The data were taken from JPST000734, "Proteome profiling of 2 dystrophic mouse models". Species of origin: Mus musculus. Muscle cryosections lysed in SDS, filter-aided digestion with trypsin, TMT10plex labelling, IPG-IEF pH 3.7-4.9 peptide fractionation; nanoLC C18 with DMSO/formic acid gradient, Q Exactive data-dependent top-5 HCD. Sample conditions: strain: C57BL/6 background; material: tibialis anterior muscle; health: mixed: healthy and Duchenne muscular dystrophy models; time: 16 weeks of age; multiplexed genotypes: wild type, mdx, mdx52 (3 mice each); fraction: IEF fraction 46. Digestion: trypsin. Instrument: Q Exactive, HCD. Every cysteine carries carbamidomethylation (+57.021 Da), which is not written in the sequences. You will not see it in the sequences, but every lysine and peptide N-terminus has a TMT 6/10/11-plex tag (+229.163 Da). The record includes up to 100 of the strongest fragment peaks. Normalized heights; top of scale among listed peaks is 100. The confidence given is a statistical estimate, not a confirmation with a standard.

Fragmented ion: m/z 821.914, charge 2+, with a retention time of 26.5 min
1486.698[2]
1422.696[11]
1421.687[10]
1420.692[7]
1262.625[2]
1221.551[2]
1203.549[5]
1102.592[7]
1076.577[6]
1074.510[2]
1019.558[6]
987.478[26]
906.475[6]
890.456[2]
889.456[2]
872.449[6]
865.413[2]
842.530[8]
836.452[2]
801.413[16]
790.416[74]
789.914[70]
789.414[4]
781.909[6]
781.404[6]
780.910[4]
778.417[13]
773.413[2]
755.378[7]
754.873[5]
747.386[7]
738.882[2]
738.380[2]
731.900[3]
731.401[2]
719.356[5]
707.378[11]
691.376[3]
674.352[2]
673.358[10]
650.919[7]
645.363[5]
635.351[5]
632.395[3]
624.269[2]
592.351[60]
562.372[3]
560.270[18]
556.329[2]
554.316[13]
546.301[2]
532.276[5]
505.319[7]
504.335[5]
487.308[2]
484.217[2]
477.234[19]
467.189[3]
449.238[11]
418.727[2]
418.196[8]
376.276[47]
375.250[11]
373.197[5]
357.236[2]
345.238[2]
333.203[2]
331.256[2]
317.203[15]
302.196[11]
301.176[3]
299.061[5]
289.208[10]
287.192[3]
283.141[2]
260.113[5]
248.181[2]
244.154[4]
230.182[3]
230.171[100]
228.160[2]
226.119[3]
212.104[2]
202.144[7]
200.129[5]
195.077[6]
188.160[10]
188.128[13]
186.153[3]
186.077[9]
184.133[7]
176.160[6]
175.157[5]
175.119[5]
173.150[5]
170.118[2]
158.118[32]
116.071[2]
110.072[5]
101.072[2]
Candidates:
- SCM[+15.9949]LQADSEK (secure)
Formula: C61[13C]8H117N15[15N]2O24S2
Theoretical neutral mass: 1641.8108 Da
Share of listed intensity explained: 61%
Bond coverage: 9 of 9
Peak annotations: imm Q = 101.072 | cleaved tag = 230.171 | a1 = 289.208 | b1 = 317.203 | y1 = 376.276 | a2 = 449.238 | b2 = 477.234 | y2-18 = 487.308 | y2 = 505.319 | b3-64 = 560.270 | y3 = 592.351 | b3 = 624.269 | b4-64 = 673.358 | y4 = 707.378 | y5 = 778.417 | precursor-64(2+) = 789.914 | precursor-64(2+) iso1 = 790.416 | b5-64 = 801.413 | b5 = 865.413 | b6-64 = 872.449 | y6-17 = 889.456 | y6-17 iso1 = 890.456 | y6 = 906.475 | b7-64 = 987.478 | y7 = 1019.558 | b8-64 = 1074.510 | y8-64 = 1102.592 | b9-64 = 1203.549 | y9-64 = 1262.625